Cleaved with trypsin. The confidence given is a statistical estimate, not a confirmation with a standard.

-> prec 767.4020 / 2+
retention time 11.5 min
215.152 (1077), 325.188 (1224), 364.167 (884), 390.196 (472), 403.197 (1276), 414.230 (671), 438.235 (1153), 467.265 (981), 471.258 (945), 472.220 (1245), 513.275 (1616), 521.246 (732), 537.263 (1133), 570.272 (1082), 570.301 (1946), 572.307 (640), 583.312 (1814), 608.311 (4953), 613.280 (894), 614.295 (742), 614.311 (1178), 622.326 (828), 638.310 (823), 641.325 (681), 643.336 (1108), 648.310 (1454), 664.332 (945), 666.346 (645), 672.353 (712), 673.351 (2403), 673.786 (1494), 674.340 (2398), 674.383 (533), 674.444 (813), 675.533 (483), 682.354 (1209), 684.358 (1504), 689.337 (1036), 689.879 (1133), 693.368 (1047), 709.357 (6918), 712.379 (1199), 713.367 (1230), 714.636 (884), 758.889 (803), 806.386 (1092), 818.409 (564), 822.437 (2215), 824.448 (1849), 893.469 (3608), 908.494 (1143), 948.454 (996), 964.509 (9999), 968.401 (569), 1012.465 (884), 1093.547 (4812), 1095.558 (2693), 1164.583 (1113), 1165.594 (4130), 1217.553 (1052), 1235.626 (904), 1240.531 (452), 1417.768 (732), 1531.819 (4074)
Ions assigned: y3 +NEK 390.196, y4 +F 537.263, y5 +A 608.311, y6 +T 709.357, y7 +L 822.437, y8 +A 893.469, y9 +A 964.509, y10 +E 1093.547, y11 +A 1164.583, y12 +A 1235.626, y13^2 +Q 682.354, b7 641.325, y8-H2O^2 438.235, y13-H2O^2 673.351, b10-H2O 908.494, precursor-NH3^2 758.889
Rank 1: VAQAAEAALTAFNEK
Assignment confidence: 0.99
Modified residues: none
Monoisotopic mass: 1532.7835 Da
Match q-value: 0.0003
Precursor neutral mass: 1532.789 Da
Residues whose order the peaks leave open: V1-A2, N13-K15